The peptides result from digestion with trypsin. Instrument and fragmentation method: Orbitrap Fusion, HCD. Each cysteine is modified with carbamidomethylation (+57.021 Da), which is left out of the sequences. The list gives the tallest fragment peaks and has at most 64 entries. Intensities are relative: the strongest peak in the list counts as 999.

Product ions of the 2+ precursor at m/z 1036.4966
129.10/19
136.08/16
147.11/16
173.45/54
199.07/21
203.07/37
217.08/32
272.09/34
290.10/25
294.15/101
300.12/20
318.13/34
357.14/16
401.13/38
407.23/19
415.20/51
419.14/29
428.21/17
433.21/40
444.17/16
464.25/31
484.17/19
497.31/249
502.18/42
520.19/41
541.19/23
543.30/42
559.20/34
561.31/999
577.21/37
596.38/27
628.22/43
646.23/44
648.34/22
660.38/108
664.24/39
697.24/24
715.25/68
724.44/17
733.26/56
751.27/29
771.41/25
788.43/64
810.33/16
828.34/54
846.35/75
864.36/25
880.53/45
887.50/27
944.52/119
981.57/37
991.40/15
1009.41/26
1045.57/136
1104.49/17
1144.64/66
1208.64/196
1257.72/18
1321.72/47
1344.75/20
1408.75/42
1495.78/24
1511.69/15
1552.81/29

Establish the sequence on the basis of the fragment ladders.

The precursor, m/z 1036.4966 with charge state 2+, has neutral mass 2070.979 Da.

Starting from water plus a proton (19.018), the y series reads from the C-terminus:
y1 147.11: +128.09 = K
y2 294.15: +147.04 = M(+15.99)
y3 407.23: +113.08 = L/I
y4 464.25: +57.02 = G
y5 561.31: +97.06 = P
y6 660.38: +99.07 = V
y7 788.43: +128.05 = Q
y8 887.50: +99.07 = V
y9 944.52: +57.02 = G
y10 1045.57: +101.05 = T
y11 1208.64: +163.07 = Y
y12 1321.72: +113.08 = L/I
y13 1408.75: +87.03 = S
y14 1495.78: +87.03 = S
y15 1552.81: +57.03 = G
Beyond the last y ion, up to the whole peptide (MH+): 519.18 = a gap, left open

The b ladder begins at 1.007 (a proton) and is read from the N-terminus:
b2 203.07: +202.06 = possibly A + M, or D + S
b3 290.10: +87.03 = S
b4 419.14: +129.04 = E
b5 520.19: +101.05 = T
b6 577.21: +57.02 = G
b7 664.24: +87.03 = S
b8 751.27: +87.03 = S
b9 864.36: +113.09 = L/I
b ion 1511.69: +647.33 = a gap, left open

From these steps alone: [202.06]SETGSSLYTGVQVPGLM(+15.99)K. L is written for L/I.

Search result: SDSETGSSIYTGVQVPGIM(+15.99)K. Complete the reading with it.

The gap of 202.06 is SD, calculated 202.059.
Calculated mass 2070.978 Da; observed 2070.979 Da.

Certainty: 99%
Assigned peaks: 147.11 -> y(1), 294.15 -> y(2), 407.23 -> y(3), 464.25 -> y(4), 561.31 -> y(5), 660.38 -> y(6), 788.43 -> y(7), 887.50 -> y(8), 944.52 -> y(9), 1045.57 -> y(10), 1208.64 -> y(11), 1321.72 -> y(12), 1408.75 -> y(13), 1495.78 -> y(14), 1552.81 -> y(15), 203.07 -> b(2), 290.10 -> b(3), 419.14 -> b(4), 520.19 -> b(5), 577.21 -> b(6), 664.24 -> b(7), 751.27 -> b(8), 864.36 -> b(9), 1511.69 -> b(15), 129.10 -> y(1)-18, 497.31 -> y(5)-64, 596.38 -> y(6)-64, 724.44 -> y(7)-64, 771.41 -> y(7)-17, 880.53 -> y(9)-64, 981.57 -> y(10)-64, 1144.64 -> y(11)-64, 1257.72 -> y(12)-64, 1344.75 -> y(13)-64, 272.09 -> b(3)-18, 401.13 -> b(4)-18, 502.18 -> b(5)-18, 559.20 -> b(6)-18, 646.23 -> b(7)-18, 733.26 -> b(8)-18, 846.35 -> b(9)-18, 1009.41 -> b(10)-18, 199.07 -> SE-18 internal, 217.08 -> SE internal, 300.12 -> SET-18 internal, 318.13 -> SET internal, 415.20 -> PGIM(+15.99) internal, 136.08 -> Imm-Y